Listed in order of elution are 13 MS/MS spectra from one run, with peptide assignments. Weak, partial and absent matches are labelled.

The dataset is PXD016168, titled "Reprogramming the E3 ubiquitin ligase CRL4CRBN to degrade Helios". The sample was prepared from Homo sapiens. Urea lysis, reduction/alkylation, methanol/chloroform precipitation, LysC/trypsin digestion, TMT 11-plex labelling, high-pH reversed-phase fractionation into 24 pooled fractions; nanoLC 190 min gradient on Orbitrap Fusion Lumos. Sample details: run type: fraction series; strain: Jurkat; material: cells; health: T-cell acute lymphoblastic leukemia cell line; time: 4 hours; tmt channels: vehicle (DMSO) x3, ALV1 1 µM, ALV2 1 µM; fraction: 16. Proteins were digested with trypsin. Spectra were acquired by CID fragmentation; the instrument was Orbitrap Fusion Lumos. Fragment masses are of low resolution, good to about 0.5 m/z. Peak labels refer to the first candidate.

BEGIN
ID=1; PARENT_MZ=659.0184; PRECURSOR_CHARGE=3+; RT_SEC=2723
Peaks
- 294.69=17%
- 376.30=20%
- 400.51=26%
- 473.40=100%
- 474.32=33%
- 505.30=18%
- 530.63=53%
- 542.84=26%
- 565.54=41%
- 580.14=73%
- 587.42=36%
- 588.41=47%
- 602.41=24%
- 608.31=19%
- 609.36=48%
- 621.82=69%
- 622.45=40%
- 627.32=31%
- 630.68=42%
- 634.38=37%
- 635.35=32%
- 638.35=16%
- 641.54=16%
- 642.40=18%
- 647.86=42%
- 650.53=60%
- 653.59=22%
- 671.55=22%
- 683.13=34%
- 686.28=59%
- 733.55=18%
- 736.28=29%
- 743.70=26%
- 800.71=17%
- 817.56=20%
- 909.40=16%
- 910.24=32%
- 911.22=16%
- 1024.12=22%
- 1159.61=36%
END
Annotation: 376.30 = y_1 +K[TMT6plex]; 473.40 = y_2 +P; 587.42 = y_3 +N; 817.56 = y_5 +TE; 530.63 = b_8(2+); 580.14 = b_9(2+) +V; 630.68 = b_10(2+) +T; 800.71 = b_13(2+) +ENP; 671.55 = y_10-18(2+); 474.32 = y_2 M+1
Sequence: [TMT6plex]-SAVEAQN[Deamidated]EVTENPK[TMT6plex]
Confidence in the match: 0.45
Competing matches: [TMT6plex]-SAVEAQ[Deamidated]NEVTENPK[TMT6plex] (confidence 0.10)

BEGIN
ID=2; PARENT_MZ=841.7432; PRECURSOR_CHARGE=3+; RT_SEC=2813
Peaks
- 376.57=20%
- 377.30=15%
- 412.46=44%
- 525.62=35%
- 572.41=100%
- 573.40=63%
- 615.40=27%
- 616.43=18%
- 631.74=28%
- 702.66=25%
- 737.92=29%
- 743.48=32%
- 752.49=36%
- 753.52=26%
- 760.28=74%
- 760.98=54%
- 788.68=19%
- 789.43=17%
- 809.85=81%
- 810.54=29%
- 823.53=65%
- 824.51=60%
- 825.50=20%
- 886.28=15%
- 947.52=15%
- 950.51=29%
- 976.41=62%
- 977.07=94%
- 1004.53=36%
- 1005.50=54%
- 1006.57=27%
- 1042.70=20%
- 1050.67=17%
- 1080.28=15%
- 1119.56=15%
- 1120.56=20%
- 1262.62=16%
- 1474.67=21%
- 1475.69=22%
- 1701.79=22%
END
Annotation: 572.41 = y_5; 947.52 = y_8 +PYD; 1004.53 = y_9 +G; 1119.56 = y_10 +D; 886.28 = y_17(2+); 615.40 = b_4; 752.49 = b_5 +H; 823.53 = b_6 +A; 412.46 = b_6(2+); 525.62 = b_8(2+) +PE; 702.66 = b_12(2+); 760.28 = b_13(2+) +D; 788.68 = b_14(2+) +G; 976.41 = b_17(2+) +PYD; 631.74 = y_12(2+) or b_10(2+)
Sequence: [TMT6plex]-SGLQHAPEPDAADGPYDPNSVR via the M+1 peak
Confidence in the match: 0.85
Modifications: a TMT 6/10/11-plex tag on the N-terminus | Molecular formula: C105[13C]4H165N30[15N]O38

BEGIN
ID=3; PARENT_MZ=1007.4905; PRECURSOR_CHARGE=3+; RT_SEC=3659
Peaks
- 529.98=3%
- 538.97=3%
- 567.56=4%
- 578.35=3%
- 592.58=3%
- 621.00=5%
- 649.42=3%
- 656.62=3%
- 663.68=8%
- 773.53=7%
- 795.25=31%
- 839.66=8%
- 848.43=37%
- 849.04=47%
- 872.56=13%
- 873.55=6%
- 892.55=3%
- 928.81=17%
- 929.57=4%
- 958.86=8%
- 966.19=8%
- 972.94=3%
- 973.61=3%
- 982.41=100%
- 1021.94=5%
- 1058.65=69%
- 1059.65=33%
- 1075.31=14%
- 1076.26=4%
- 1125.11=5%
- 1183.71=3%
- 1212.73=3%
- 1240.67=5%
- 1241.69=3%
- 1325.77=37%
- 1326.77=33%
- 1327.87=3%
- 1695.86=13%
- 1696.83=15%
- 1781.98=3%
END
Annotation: 578.35 = y_3 +SDK[TMT6plex]; 649.42 = y_4 +A; 1183.71 = y_9; 592.58 = y_9(2+); 1240.67 = y_10 +G; 621.00 = y_10(2+); 656.62 = y_11(2+) +A; 1695.86 = y_15; 848.43 = y_15(2+); 982.41 = y_18(2+) +PGI; 1075.31 = y_20(2+) +GE; 773.53 = b_6; 872.56 = b_7 +V; 929.57 = b_8 +G; 1058.65 = b_9 +E; 1212.73 = b_11 +PG; 1325.77 = b_12 +I; 663.68 = b_12(2+); 839.66 = y_15-18(2+); 972.94 = y_18-18(2+); 873.55 = b_7 M+1; 1059.65 = b_9 M+1; 1241.69 = y_10 M+1; 1326.77 = b_12 M+1; 1696.83 = y_15 M+1
Sequence: [TMT6plex]-GTEAGQVGEPGIPTGEAGP[Oxidation]SC[Carbamidomethyl]SSASDK[TMT6plex]
Confidence in the match: 0.30

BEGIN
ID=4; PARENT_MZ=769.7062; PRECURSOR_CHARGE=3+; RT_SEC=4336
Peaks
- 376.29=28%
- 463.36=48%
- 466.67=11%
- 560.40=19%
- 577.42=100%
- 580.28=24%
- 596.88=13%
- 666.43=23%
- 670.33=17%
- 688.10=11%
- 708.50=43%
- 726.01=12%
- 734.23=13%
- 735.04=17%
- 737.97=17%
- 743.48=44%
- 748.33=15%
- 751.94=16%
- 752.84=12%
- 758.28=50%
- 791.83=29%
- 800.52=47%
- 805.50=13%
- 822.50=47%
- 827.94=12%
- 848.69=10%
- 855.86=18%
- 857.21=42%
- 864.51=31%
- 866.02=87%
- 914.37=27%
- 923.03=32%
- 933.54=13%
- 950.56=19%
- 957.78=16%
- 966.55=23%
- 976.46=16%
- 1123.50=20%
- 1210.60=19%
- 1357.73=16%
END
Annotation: 376.29 = y_1 +K[TMT6plex]; 463.36 = y_2 +S; 577.42 = y_3 +N; 708.50 = y_4 +M; 822.50 = y_5 +N; 950.56 = y_6 +Q; 666.43 = y_9(2+) +FSF; 864.51 = y_13(2+); 580.28 = b_5; 976.46 = b_9; 1123.50 = b_10 +F; 1210.60 = b_11 +S; 1357.73 = b_12 +F; 743.48 = b_13(2+) +Q; 800.52 = b_14(2+) +N; 866.02 = b_15(2+) +M; 923.03 = b_16(2+) +N; 966.55 = b_17(2+) +S; 560.40 = y_3-17; 805.50 = y_5-17; 933.54 = y_6-17; 596.88 = b_11-18(2+); 670.33 = b_12-18(2+); 857.21 = b_15-18(2+)
Sequence: NLTHNPPSDFSFQNMNSK[TMT6plex]
Confidence in the match: 0.99
Modifications: a TMT 6/10/11-plex tag on K18 | Molecular formula: C97[13C]4H152N27[15N]O32S

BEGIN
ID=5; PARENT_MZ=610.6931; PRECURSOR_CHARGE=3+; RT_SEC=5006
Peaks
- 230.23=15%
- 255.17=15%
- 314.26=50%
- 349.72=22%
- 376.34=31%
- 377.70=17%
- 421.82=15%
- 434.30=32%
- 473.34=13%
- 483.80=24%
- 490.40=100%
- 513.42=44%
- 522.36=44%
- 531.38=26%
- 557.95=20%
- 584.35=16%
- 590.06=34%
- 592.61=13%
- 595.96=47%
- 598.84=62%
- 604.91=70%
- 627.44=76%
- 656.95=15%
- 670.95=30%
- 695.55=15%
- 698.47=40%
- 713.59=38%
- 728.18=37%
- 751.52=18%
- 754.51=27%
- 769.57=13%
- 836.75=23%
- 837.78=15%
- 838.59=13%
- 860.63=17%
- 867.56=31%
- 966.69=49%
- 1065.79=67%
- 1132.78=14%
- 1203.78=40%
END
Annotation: 376.34 = y_1 +K[TMT6plex]; 490.40 = y_2 +N; 627.44 = y_3 +H; 314.26 = y_3(2+); 698.47 = y_4 +A; 349.72 = y_4(2+); 769.57 = y_5 +A; 513.42 = b_3 +[TMT6plex]-VAL; 713.59 = b_5 +VT; 860.63 = b_6 +F; 531.38 = b_8(2+) +NS; 1132.78 = b_9 +A; 1203.78 = b_10 +A; 670.95 = b_11(2+) +H; 728.18 = b_12(2+) +N; 473.34 = y_2-17; 695.55 = b_5-18; 421.82 = b_6-18(2+); 522.36 = b_8-18(2+); 557.95 = b_9-18(2+); 751.52 = y_12(2+) or y_5-18; 604.91 = parent-18(3+)
Sequence: [TMT6plex]-VALVTFNSAAHNK[TMT6plex]
Confidence in the match: 0.99
Modifications: a TMT 6/10/11-plex tag on the N-terminus and a TMT 6/10/11-plex tag on K13 | Molecular formula: C77[13C]8H138N20[15N]2O22

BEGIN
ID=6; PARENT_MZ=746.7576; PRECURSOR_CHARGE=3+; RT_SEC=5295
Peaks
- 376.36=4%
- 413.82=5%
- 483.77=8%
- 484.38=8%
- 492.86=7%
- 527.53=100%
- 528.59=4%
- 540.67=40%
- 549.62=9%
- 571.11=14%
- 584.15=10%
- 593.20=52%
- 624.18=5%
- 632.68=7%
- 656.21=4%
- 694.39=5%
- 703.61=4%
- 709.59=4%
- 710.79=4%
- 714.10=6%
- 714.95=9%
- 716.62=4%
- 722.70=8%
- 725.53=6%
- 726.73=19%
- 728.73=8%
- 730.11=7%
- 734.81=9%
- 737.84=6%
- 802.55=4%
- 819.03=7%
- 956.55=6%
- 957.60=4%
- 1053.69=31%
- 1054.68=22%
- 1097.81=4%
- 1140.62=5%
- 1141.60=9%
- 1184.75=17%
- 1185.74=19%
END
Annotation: 376.36 = y_1 +K[TMT6plex]; 802.55 = y_5; 956.55 = y_7 +PG; 1053.69 = y_8 +P; 527.53 = y_8(2+); 1140.62 = y_9 +S; 571.11 = y_9(2+); 1097.81 = b_9; 549.62 = b_9(2+); 1184.75 = b_10 +S; 593.20 = b_10(2+); 540.67 = b_9-18(2+); 584.15 = b_10-18(2+); 709.59 = b_13-18(2+); 957.60 = y_7 M+1; 1054.68 = y_8 M+1
Sequence: [TMT6plex]-QQVVAAGTLSPPGPEEAK[TMT6plex] via the M+1 peak
Confidence in the match: 0.85
Modifications: a TMT 6/10/11-plex tag on the N-terminus and a TMT 6/10/11-plex tag on K18 | Molecular formula: C93[13C]8H167N23[15N]2O31

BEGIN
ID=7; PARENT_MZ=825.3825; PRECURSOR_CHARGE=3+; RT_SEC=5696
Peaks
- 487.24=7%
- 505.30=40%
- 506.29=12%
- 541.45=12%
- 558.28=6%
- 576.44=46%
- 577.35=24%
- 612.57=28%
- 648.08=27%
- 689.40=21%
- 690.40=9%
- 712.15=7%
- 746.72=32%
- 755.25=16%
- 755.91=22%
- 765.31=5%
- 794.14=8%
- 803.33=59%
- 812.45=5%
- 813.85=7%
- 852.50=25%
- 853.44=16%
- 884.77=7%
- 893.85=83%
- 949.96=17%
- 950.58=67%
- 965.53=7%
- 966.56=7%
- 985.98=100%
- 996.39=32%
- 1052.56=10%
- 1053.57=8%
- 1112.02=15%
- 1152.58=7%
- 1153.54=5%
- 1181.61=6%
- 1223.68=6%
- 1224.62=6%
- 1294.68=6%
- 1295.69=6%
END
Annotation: 505.30 = y_4; 576.44 = y_5 +A; 689.40 = y_6 +I; 965.53 = y_8 +LY; 1052.56 = y_9 +S; 541.45 = b_9(2+); 1152.58 = b_10 +A; 1223.68 = b_11 +A; 612.57 = b_11(2+); 1294.68 = b_12 +A; 648.08 = b_12(2+); 712.15 = b_13(2+) +Q; 755.25 = b_14(2+) +S; 893.85 = b_16(2+) +LY; 949.96 = b_17(2+) +I; 487.24 = y_4-18; 558.28 = y_5-18; 746.72 = b_14-18(2+); 852.50 = y_7 or b_6; 506.29 = y_4 M+1; 690.40 = y_6 M+1; 1153.54 = b_10 M+1; 1295.69 = b_12 M+1
Sequence: [TMT6plex]-YEGSGEDGGAAAQSLYIAN[Deamidated]HAY
Confidence in the match: 0.35
Competing matches: [TMT6plex]-YEGSGEDGGAAAQ[Deamidated]SLYIANHAY (confidence 0.10)

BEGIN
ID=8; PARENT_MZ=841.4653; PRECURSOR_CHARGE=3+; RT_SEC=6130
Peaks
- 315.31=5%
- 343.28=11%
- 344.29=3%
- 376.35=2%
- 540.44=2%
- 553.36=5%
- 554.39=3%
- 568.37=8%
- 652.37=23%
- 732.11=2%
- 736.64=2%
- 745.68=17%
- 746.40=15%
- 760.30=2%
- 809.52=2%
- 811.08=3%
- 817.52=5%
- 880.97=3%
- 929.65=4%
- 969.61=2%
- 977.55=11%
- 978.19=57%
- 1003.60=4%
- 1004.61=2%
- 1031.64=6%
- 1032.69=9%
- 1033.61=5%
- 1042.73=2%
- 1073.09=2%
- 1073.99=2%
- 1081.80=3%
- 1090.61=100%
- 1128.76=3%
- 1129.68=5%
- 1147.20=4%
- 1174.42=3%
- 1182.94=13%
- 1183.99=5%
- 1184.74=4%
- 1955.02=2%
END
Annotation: 376.35 = y_1 +K[TMT6plex]; 746.40 = y_4 +PSW; 1003.60 = y_6 +PC[Carbamidomethyl]; 977.55 = y_17(2+); 652.37 = y_17(3+); 343.28 = b_1 +[TMT6plex]-L; 568.37 = b_3 +PQ; 315.31 = a_1; 540.44 = a_3; 1032.69 = a_9 or y_18-18(2+); 1004.61 = y_6 M+1
Sequence: [TMT6plex]-LPQPPGAAVGGSTRPC[Carbamidomethyl]PSWK[TMT6plex] via the M+1 peak
Confidence in the match: 0.80

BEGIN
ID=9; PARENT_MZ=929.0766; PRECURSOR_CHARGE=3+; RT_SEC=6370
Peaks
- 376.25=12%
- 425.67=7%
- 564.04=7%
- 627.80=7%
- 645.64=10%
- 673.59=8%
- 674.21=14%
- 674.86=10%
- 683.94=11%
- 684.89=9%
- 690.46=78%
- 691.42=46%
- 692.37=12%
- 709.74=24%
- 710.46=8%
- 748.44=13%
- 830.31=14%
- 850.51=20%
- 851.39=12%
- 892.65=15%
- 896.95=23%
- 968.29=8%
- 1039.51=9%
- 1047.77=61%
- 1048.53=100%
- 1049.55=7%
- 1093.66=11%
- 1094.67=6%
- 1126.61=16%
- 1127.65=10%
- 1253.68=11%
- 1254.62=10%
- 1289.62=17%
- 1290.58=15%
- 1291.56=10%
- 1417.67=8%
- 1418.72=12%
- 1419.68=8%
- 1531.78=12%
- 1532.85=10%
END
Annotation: 376.25 = y_1 +K[TMT6plex]; 690.46 = y_4 +PGC[Carbamidomethyl]; 850.51 = y_5 +C[Carbamidomethyl]; 425.67 = y_5(2+); 1093.66 = y_7 +DQ; 1253.68 = y_8 +C[Carbamidomethyl]; 683.94 = y_9(2+) +L; 674.21 = b_9(2+); 1418.72 = b_10 +A; 709.74 = b_10(2+); 1531.78 = b_11 +L; 968.29 = b_14(2+) +C[Carbamidomethyl]DQ; 1047.77 = b_15(2+) +C[Carbamidomethyl]; 673.59 = y_4-17; 851.39 = y_5 M+1; 1094.67 = y_7 M+1; 1254.62 = y_8 M+1; 1419.68 = b_10 M+1; 1532.85 = b_11 M+1
Sequence: [TMT6plex]-C[Carbamidomethyl]Q[Deamidated]C[Carbamidomethyl]LDGYYGALC[Carbamidomethyl]DQC[Carbamidomethyl]PGC[Carbamidomethyl]K[TMT6plex] via the M+1 peak
Confidence in the match: 0.45
Competing matches: [TMT6plex]-C[Carbamidomethyl]QC[Carbamidomethyl]LDGYYGALC[Carbamidomethyl]DQC[Carbamidomethyl]PGC[Carbamidomethyl]K[TMT6plex] via the M+2 peak (confidence 0.35); [TMT6plex]-C[Carbamidomethyl]QC[Carbamidomethyl]LDGYYGALC[Carbamidomethyl]DQ[Deamidated]C[Carbamidomethyl]PGC[Carbamidomethyl]K[TMT6plex] via the M+1 peak (confidence 0.05)

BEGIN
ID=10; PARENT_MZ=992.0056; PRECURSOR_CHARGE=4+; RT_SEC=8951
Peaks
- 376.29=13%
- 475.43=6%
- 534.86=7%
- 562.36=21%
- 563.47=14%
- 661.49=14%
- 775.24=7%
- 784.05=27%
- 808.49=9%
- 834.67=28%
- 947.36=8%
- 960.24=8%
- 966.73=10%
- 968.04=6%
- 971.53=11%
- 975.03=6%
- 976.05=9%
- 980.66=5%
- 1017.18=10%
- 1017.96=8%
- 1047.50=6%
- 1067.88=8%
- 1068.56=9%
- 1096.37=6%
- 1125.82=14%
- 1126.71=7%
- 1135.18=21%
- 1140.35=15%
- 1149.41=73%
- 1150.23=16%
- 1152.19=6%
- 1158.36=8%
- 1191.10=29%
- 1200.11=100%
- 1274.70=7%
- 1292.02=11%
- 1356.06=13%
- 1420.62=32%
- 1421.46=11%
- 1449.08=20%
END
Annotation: 376.29 = y_1 +K[TMT6plex]; 475.43 = y_2 +V; 562.36 = y_3 +S; 661.49 = y_4 +V; 808.49 = y_5 +M[Oxidation]; 971.53 = y_6 +Y; 1068.56 = y_7 +P; 534.86 = y_7(2+); 784.05 = y_12(2+); 834.67 = y_13(2+) +T; 966.73 = y_15(2+) +TY; 1135.18 = y_18(2+) +HTV; 968.04 = b_17(2+); 1067.88 = b_19(2+) +VT; 1149.41 = b_20(2+) +Y; 1200.11 = b_21(2+) +T; 1292.02 = b_23(2+) +PS; 1356.06 = b_24(2+) +Q; 1420.62 = b_25(2+) +E; 1449.08 = b_26(2+) +G; 1191.10 = b_21-18(2+)
Sequence: [TMT6plex]-GLVEPVNVVDN[Deamidated]GDGTHTVTYTPSQEGPYM[Oxidation]VSVK[TMT6plex]
Confidence in the match: 0.80
Competing matches: [TMT6plex]-GLVEPVN[Deamidated]VVDNGDGTHTVTYTPSQEGPYM[Oxidation]VSVK[TMT6plex] (confidence 0.15)

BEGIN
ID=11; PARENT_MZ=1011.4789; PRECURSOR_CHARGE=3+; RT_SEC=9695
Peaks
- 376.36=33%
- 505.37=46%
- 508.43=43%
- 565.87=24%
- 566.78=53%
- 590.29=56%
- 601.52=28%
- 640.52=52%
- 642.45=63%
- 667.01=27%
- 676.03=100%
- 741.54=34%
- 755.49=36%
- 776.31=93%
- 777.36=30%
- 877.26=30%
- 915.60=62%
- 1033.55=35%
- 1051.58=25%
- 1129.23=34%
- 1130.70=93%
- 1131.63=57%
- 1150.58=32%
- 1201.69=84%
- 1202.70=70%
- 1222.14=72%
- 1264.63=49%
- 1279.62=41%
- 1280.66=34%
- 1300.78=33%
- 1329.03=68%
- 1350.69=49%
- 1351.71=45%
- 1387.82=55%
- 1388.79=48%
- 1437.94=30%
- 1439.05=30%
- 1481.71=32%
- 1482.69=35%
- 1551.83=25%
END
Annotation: 376.36 = y_1 +K[TMT6plex]; 505.37 = y_2 +E; 642.45 = y_3 +H; 755.49 = y_4 +L; 915.60 = y_5 +C[Carbamidomethyl]; 1130.70 = y_7 +SQ; 565.87 = y_7(2+); 1201.69 = y_8 +A; 601.52 = y_8(2+); 1300.78 = y_9 +V; 1387.82 = y_10 +S; 877.26 = y_13(2+) +AMY; 590.29 = b_3 +[TMT6plex]-MND; 1051.58 = b_8; 1150.58 = b_9 +V; 1279.62 = b_10 +E; 1350.69 = b_11 +A; 676.03 = b_11(2+); 1481.71 = b_12 +M; 741.54 = b_12(2+); 1329.03 = b_22(2+); 1033.55 = b_8-18; 667.01 = b_11-18(2+); 776.31 = b_5 or y_11(2+); 1131.63 = y_7 M+1; 1202.70 = y_8 M+1; 1280.66 = b_10 M+1; 1351.71 = b_11 M+1; 1388.79 = y_10 M+1; 1482.69 = b_12 M+1
Sequence: [TMT6plex]-MNDADSTSVEAMYSVASQC[Carbamidomethyl]LHEK[TMT6plex] via the M+1 peak
Confidence in the match: 0.75
Competing matches: [TMT6plex]-MNDADSTSVEAMYSVASQ[Deamidated]C[Carbamidomethyl]LHEK[TMT6plex] (confidence 0.20)

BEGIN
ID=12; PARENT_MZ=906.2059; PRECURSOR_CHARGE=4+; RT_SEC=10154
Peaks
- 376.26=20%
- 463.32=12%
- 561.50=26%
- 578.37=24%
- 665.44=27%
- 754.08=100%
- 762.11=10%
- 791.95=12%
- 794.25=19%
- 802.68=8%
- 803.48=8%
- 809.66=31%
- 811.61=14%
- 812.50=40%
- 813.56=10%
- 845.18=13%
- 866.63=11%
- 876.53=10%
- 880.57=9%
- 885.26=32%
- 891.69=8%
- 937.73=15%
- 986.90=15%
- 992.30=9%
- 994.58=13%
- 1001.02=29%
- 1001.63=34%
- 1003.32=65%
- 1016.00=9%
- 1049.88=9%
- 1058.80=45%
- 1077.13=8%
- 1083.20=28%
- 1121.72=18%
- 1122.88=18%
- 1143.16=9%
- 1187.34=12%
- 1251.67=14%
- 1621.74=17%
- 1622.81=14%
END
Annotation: 376.26 = y_1 +K[TMT6plex]; 463.32 = y_2 +S; 578.37 = y_3 +N[Deamidated]; 665.44 = y_4 +S; 812.50 = y_5 +F; 1121.72 = y_8 +PLV; 561.50 = y_8(2+); 809.66 = y_13(2+); 845.18 = y_14(2+) +A; 1001.02 = y_17(2+) +PSQ; 1058.80 = y_18(2+) +D; 876.53 = b_6; 754.08 = b_12(2+); 1621.74 = b_13 +D; 811.61 = b_13(2+); 1003.32 = b_17(2+); 1187.34 = b_21(2+); 992.30 = y_17-18(2+); 813.56 = y_5 M+1; 1622.81 = b_13 M+1
Sequence: [TMT6plex]-TPSTMENDSSNLDPSQAPSLAQPLVFSN[Deamidated]SK[TMT6plex]
Confidence in the match: 0.90
Modifications: a TMT 6/10/11-plex tag on the N-terminus, deamidation on N28 and a TMT 6/10/11-plex tag on K30 | Molecular formula: C149[13C]8H251N37[15N]2O56S

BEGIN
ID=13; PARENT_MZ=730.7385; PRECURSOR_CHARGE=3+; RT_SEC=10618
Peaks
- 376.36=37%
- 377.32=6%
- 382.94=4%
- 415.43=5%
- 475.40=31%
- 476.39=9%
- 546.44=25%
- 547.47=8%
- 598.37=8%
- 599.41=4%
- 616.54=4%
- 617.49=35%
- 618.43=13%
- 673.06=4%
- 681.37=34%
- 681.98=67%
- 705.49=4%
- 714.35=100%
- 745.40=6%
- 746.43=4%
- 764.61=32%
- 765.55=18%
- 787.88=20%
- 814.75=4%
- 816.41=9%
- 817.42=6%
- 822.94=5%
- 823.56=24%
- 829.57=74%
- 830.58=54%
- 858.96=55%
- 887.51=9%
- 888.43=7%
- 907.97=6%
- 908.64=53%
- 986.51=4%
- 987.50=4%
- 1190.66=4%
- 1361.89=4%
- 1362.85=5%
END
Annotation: 376.36 = y_1 +K[TMT6plex]; 475.40 = y_2 +V; 546.44 = y_3 +A; 617.49 = y_4 +A; 764.61 = y_5 +F; 382.94 = y_5(2+); 1361.89 = y_11; 681.37 = y_11(2+); 829.57 = b_5; 714.35 = b_11(2+); 822.94 = b_13(2+) +FA; 907.97 = b_15(2+) +AV; 598.37 = b_9-18(2+); 787.88 = y_13(2+) or b_12(2+); 377.32 = y_1 M+1; 476.39 = y_2 M+1; 547.47 = y_3 M+1; 618.43 = y_4 M+1; 765.55 = y_5 M+1
Sequence: [TMT6plex]-NC[Carbamidomethyl]IIVPN[Deamidated]GDNVFAAVK[TMT6plex]
Confidence in the match: 0.45
Competing matches: [TMT6plex]-N[Deamidated]C[Carbamidomethyl]IIVPNGDNVFAAVK[TMT6plex] (confidence 0.20); [TMT6plex]-NC[Carbamidomethyl]IIVPNGDN[Deamidated]VFAAVK[TMT6plex] (confidence 0.15)